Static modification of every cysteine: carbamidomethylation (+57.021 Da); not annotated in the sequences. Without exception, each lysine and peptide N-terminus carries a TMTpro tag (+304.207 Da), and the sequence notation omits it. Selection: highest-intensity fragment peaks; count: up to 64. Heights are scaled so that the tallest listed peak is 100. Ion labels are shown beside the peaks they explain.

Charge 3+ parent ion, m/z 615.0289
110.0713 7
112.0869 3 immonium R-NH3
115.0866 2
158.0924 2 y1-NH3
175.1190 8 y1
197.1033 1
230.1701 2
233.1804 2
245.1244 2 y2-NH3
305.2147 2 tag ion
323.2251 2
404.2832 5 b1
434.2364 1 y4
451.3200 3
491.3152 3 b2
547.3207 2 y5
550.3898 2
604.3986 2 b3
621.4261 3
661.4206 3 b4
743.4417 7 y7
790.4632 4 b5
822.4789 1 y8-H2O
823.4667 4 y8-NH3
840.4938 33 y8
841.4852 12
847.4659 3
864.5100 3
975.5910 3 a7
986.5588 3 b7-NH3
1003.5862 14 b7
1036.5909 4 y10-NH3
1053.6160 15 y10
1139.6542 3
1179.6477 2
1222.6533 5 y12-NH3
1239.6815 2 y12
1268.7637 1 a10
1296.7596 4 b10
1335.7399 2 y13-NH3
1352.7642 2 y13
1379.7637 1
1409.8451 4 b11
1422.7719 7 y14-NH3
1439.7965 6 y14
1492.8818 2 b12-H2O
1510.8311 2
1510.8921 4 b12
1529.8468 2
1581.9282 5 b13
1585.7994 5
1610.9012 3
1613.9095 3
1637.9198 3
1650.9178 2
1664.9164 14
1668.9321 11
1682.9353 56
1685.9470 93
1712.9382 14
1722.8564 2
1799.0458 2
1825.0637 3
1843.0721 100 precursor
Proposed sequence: VSLGEGRPPVLTASR
Confidence: almost certain
Molecular formula: C74[13C]7H140N22[15N]2O24
Calculated monoisotopic mass: 1842.0648 Da
Error: +0.0 ppm
Backbone bonds with an ion: 12 of 14
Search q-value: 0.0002
Source protein: Armadillo repeat-containing protein 8 (Armc8_predicted, A6I2D9)
Residues: 379-393
Species: Rattus norvegicus
Observed mass: 1842.065 Da
Order not fixed by the main ion series: G6-R7, P9-V10

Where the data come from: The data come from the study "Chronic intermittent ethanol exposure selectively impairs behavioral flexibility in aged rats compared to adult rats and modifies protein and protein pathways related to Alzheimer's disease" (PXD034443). Sample organism: Rattus norvegicus. Proteins were digested with trypsin. Mass spectrometer used: Q Exactive HF.